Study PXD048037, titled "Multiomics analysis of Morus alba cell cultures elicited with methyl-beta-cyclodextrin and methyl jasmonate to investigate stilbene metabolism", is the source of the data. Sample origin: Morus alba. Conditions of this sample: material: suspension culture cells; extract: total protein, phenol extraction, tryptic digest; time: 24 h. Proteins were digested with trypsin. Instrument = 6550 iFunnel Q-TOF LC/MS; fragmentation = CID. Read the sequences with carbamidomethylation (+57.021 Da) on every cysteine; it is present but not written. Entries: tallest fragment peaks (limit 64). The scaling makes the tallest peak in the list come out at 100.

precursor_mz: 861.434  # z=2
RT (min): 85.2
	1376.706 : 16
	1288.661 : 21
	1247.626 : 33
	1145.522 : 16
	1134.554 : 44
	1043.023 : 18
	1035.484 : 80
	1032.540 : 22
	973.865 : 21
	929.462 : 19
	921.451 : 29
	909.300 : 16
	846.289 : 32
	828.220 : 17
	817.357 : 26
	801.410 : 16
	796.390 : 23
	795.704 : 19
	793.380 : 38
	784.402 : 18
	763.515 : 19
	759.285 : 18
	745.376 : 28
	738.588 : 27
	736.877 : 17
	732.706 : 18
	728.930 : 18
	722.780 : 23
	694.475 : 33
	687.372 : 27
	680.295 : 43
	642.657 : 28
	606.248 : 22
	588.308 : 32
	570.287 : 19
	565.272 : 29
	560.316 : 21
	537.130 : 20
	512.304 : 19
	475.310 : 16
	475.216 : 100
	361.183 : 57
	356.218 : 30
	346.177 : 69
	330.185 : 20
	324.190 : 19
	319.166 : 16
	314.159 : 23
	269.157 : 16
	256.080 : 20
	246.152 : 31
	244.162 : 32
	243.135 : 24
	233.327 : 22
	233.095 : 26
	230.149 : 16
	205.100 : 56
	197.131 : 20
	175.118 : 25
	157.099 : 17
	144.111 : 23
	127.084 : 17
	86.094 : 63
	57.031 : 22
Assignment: TMLEIVNQLDGFDAR - confident
Calculated monoisotopic mass: 1720.8454 Da; Share of listed intensity explained: 55%; Bond coverage: 12 of 14; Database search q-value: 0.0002; Source protein: 26S protease regulatory subunit 7 (L484_017980, W9R261); Protein positions: 291-305; Measured neutral mass: 1720.853 Da
Fragment assignments:
m/z 86.094: Imm-L/I
m/z 175.118: y(1)
m/z 205.100: a(2)
m/z 233.095: b(2)
m/z 243.135: int LE
m/z 246.152: y(2)
m/z 346.177: b(3)
m/z 356.218: int LEI
m/z 361.183: y(3)
m/z 475.216: b(4)
m/z 565.272: y(5)
m/z 570.287: b(5)-18
m/z 588.308: b(5)
m/z 680.295: y(6)
m/z 687.372: b(6)
m/z 736.877: y(13)-17^2
m/z 745.376: y(13)^2
m/z 784.402: b(7)-17
m/z 793.380: y(7)
m/z 801.410: b(7)
m/z 921.451: y(8)
m/z 929.462: b(8)
m/z 1035.484: y(9)
m/z 1134.554: y(10)
m/z 1247.626: y(11)
m/z 1376.706: y(12)